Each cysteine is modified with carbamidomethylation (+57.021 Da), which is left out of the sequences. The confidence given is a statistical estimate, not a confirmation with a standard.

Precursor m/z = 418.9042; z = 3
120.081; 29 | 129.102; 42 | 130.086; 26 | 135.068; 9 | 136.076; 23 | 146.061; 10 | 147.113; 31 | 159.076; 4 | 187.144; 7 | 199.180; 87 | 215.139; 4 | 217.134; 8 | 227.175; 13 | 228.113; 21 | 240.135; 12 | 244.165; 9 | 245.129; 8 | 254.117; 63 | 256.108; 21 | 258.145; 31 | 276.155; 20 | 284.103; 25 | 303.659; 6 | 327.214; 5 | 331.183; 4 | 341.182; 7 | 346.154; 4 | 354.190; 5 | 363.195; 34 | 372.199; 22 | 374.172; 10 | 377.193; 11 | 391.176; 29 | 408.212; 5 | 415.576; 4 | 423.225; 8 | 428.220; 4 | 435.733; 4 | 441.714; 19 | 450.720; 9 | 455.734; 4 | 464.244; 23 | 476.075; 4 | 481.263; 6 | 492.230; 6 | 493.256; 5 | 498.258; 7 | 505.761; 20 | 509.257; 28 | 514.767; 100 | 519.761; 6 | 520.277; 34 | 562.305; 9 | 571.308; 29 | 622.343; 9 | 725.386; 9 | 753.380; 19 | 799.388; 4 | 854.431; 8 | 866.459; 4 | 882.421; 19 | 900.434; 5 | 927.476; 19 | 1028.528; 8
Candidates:
1) LLTGGRHPFEK (confidence 0.99)
Calculated mass: 1253.6881 Da; Mass error: +2.2 ppm; Share of listed intensity explained: 56%; Bond coverage: 8 of 10; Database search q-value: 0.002; Precursor neutral mass: 1253.691 Da; Order taken from the database: G5-H7
Fragment annotation: [(120.08, "F immonium"), (129.10, "y1-H2O"), (130.09, "y1-NH3"), (147.11, "y1"), (159.08, "int(TG)"), (187.14, "int(LT-CO)"), (199.18, "a2"), (215.14, "int(LT)"), (217.13, "int(PF-CO)"), (227.18, "b2"), (245.13, "int(PF)"), (258.15, "y2-H2O"), (276.16, "y2"), (372.20, "int(TGGR)"), (374.17, "int(PFE)"), (408.21, "int(GGRH)"), (423.23, "y3"), (435.73, "y7²⁺"), (455.73, "y8-NH3²⁺"), (464.24, "y8²⁺"), (505.76, "y9-H2O²⁺"), (514.77, "y9²⁺"), (520.28, "y4"), (562.31, "y10-H2O²⁺"), (571.31, "y10²⁺"), (927.48, "y8"), (1028.53, "y9")]

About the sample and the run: Cleaved with trypsin. For these measurements the instrument was Orbitrap Exploris 480 and fragmentation was done by HCD.